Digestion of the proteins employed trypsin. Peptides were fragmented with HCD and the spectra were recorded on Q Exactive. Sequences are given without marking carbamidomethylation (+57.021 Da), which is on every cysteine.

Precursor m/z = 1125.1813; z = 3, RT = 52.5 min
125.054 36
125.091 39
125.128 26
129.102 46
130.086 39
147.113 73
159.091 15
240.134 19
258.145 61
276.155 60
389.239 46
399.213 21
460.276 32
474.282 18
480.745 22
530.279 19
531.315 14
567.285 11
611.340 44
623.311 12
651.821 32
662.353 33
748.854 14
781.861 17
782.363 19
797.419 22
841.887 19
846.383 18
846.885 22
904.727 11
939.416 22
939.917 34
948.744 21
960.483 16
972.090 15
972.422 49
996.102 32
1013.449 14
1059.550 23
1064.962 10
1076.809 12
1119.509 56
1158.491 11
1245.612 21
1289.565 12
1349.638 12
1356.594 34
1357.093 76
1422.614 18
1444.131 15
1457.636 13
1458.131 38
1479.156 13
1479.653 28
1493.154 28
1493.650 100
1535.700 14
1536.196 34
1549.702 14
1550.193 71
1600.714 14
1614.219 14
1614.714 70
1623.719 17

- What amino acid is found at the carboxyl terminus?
  Residue: lysine (K).

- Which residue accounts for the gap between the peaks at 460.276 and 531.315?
  The distance between the peaks is 71.039, which fits the residue mass of alanine (A), 71.037.

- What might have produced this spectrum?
  RAFVHWYVGEGMEEGEFSEAREDMAALEK 99%

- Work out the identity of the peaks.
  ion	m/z
y1+ +K	147.113
y2+ +E	276.155
y3+ +L	389.239
y4+ +A	460.276
y5+ +A	531.315
y6+ +M	662.353
y10++	567.285
y12+ +SE	1349.638
y13++ +F	748.854
y15++ +GE	841.887
y19++	1064.962
b4+	474.282
b5+ +H	611.340
b6+ +W	797.419
b6++	399.213
b7+ +Y	960.483
b7++	480.745
b8+ +V	1059.550
b8++	530.279
b10+ +GE	1245.612
b10++	623.311
b11++ +G	651.821
b13++ +ME	781.861
b14++ +E	846.383
b16++ +GE	939.416
b23++	1356.594
b25++ +MA	1457.636
b26++ +A	1493.154
b27++ +L	1549.702
b28++ +E	1614.219
y1-H2O+	129.102
y1-NH3+	130.086
y2-H2O+	258.145
y28-NH3++	1600.714
precursor-NH3+++	1119.509
immonium W	159.091
b13++ isotope	782.363
b14++ isotope	846.885
b16++ isotope	939.917
b23++ isotope	1357.093
b25++ isotope	1458.131

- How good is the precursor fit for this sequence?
  Expected m/z 1125.1799; deviation +1.2 ppm.